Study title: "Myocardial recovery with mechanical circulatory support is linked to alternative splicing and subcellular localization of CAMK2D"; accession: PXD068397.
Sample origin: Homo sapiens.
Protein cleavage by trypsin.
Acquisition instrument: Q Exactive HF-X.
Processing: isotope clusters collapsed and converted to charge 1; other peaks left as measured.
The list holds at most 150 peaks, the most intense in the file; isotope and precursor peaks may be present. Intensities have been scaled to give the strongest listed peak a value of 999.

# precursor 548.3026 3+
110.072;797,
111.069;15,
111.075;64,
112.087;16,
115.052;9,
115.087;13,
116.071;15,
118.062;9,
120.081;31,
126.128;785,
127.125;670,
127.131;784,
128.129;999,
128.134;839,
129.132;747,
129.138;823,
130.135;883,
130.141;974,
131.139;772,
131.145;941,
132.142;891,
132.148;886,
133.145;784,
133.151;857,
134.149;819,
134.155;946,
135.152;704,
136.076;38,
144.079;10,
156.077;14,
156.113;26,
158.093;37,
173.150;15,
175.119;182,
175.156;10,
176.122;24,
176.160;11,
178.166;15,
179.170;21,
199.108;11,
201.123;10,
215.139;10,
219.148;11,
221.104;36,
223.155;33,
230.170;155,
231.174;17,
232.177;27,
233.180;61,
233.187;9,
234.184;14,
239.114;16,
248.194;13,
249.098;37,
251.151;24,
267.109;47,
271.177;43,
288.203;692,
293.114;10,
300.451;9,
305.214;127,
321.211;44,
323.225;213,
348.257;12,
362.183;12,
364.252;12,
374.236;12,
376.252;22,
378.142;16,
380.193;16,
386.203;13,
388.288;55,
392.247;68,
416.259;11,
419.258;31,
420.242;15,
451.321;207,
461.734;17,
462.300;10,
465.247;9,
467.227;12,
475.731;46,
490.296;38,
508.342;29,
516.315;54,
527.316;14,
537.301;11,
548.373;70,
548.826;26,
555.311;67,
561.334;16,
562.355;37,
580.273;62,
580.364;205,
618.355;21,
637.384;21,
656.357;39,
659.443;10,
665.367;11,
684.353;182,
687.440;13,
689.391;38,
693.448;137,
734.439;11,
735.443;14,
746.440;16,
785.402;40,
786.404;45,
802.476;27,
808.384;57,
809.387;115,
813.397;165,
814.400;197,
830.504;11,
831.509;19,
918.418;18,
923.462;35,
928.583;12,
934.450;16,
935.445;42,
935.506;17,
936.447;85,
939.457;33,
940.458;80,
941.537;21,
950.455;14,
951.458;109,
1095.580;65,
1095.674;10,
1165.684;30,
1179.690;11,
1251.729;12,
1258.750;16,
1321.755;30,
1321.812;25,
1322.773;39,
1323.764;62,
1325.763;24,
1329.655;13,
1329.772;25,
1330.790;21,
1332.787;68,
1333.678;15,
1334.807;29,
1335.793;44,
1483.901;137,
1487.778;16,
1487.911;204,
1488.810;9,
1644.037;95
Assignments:
110.072 → Imm-H
111.075 → Imm-H isotope
126.128 → reporter ion
127.125 → reporter ion
127.131 → reporter ion
128.129 → reporter ion
128.134 → reporter ion
129.132 → reporter ion
129.138 → reporter ion
130.135 → reporter ion
130.141 → reporter ion
131.139 → reporter ion
131.145 → reporter ion
132.142 → reporter ion
132.148 → reporter ion
133.145 → reporter ion
133.151 → reporter ion
134.149 → reporter ion
134.155 → reporter ion
135.152 → reporter ion
136.076 → Imm-Y
305.214 → intact tag
362.183 → int EHL-H2O
364.252 → a1
380.193 → int EHL
392.247 → b1
451.321 → y1
475.731 → b5++
527.316 → a2
537.301 → b2-H2O
555.311 → b2
562.355 → y2-H2O
580.364 → y2
656.357 → a3
684.353 → b3
693.448 → y3
785.402 → a4
813.397 → b4
830.504 → y4
941.537 → y5-H2O
950.455 → b5
Best hit: (+304.21)-SYEEHLEK(+304.21)
Confidence: confident, 99%
PTMs: a TMTpro tag on the N-terminus and a TMTpro tag on K8
Chemical formula: C61[13C]14H117N13[15N]4O23
Calculated monoisotopic mass: 1641.8859 Da
Precursor mass error: +0.0 ppm
Backbone bonds with an ion: 7 of 7
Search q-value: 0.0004
Protein: Small ribosomal subunit protein uS15m (MRPS15, P82914)
Residues: 138-145
Organism: Homo sapiens
Measured neutral mass: 1641.886 Da
Order taken from the database: none